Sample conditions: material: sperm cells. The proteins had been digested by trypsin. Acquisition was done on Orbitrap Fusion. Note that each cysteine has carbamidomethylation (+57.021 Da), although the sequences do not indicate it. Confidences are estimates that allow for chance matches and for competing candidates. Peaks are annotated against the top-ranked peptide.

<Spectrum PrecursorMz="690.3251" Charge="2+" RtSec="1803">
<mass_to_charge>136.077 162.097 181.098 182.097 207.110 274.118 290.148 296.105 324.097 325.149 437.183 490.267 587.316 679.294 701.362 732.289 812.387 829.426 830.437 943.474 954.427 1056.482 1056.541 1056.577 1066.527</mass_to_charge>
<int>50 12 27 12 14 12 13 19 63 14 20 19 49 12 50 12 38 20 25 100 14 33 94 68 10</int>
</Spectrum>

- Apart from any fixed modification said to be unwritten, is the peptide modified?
  No, there is none to report.

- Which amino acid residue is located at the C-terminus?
  R (arginine).

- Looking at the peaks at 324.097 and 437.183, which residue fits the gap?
  The step is 113.086; leucine or isoleucine (L/I) has residue mass 113.084 and matches it.

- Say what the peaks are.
  y8 at 943.474, y9 at 1056.541, b2 at 324.097, y6 at 701.362, immonium Y at 136.077, y5 at 587.316, y7-NH3 at 812.387, b3 at 437.183, y7 at 829.426, a2 at 296.105, y4 at 490.267, y2 at 290.148, b5 at 679.294

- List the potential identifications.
  YCLNQNPSLDR - almost certain

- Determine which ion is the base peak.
  Ion y8 is the peak at m/z 943.474: the last 8 residues (NQNPSLDR), charge 1+.

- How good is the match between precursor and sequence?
  Computed m/z 690.3223, giving +4.1 ppm error.

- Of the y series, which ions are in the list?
  y2, y4, y5, y6, y7, y8 and y9.

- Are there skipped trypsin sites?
  Zero missed sites.